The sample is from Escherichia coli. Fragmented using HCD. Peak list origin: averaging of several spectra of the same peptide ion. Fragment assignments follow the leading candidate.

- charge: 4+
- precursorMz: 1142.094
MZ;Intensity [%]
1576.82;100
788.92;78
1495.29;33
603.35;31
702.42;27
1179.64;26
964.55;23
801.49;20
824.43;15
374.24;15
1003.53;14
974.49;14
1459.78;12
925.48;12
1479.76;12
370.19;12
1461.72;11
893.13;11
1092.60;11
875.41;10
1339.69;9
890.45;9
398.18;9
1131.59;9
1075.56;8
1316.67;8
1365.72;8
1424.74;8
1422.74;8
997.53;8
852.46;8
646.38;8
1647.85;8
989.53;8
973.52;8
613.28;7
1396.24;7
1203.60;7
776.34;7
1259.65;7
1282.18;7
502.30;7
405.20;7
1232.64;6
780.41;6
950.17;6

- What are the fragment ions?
  374.24 = y4; 502.30 = y5 +Q; 603.35 = y6 +T; 702.42 = y7 +V; 801.49 = y8 +V; 964.55 = y9 +Y; 1092.60 = y10 +Q; 1179.64 = y11 +S; 1365.72 = y12 +W; 1422.74 = y13 +G; 1479.76 = y14 +G; 1576.82 = y15 +P; 788.92 = y15^2+; 1647.85 = y16 +A; 824.43 = y16^2+; 405.20 = b3 +AWF; 646.38 = b5 +KL; 890.45 = b7 +DE; 1003.53 = b8 +I; 1131.59 = b9 +Q; 1259.65 = b10 +Q; 1461.72 = b12 +SD; 925.48 = b15^2+ +KLF; 989.53 = b16^2+ +K; 893.13 = b23^3+; 1459.78 = b26^2+ +LGA; 973.52 = b26^3+; 1495.29 = b27^2+ +A; 780.41 = y15-17^2+; 398.18 = int(PGGW); 613.28 = int(PGGWSQ)

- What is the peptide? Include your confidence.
  - AWFKLDEIQQSDKLFKPGMTVVDLGAAPGGWSQYVVTQIGGK [0.99]

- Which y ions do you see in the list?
  y4, y5, y6, y7, y8, y9, y10, y11, y12, y13, y14, y15 and y16.

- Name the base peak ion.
  The peak at m/z 1576.82 belongs to y15, i.e. the last 15 residues (PGGWSQYVVTQIGGK), charge 1+.